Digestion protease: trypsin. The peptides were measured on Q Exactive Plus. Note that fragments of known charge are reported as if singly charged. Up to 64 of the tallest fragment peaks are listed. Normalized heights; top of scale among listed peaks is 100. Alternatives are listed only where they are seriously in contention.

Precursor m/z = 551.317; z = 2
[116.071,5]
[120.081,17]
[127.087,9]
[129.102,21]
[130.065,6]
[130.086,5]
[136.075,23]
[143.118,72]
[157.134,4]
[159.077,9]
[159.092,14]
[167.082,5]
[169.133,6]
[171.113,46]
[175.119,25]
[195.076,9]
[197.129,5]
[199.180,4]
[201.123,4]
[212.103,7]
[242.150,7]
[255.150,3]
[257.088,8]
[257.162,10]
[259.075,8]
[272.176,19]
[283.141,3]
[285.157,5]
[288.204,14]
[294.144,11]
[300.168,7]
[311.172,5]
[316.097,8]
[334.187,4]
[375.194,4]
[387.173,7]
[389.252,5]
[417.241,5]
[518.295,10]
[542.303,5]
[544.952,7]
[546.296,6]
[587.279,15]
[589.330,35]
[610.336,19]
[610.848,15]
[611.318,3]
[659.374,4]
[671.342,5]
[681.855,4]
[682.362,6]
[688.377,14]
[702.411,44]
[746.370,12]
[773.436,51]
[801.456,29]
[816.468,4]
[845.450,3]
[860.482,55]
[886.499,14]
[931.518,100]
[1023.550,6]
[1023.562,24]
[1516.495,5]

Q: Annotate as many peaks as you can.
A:
| m/z | ion |
|---|---|
| 175.119 | y1+ |
| 389.252 | y3+ |
| 518.295 | y4+ |
| 589.330 | y5+ |
| 702.411 | y6+ |
| 860.482 | y8+ |
| 931.518 | y9+ |
| 171.113 | b2+ |
| 242.150 | b3+ |
| 311.172 | b4-H2O+ |
| 143.118 | a2+ |
| 542.303 | precursor-H2O++ |
| 159.077 | AS internal |

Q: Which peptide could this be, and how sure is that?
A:
#1 AVASALAELTR | 0.99

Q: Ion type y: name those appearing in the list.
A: y1, y3, y4, y5, y6, y8 and y9.

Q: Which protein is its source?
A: Chemotaxis protein CheA (chpA, O87001), residues 1803 to 1813; it is shared, with other genes numbering 10.

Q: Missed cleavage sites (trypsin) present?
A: Zero missed sites.

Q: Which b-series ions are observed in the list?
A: b2 and b3.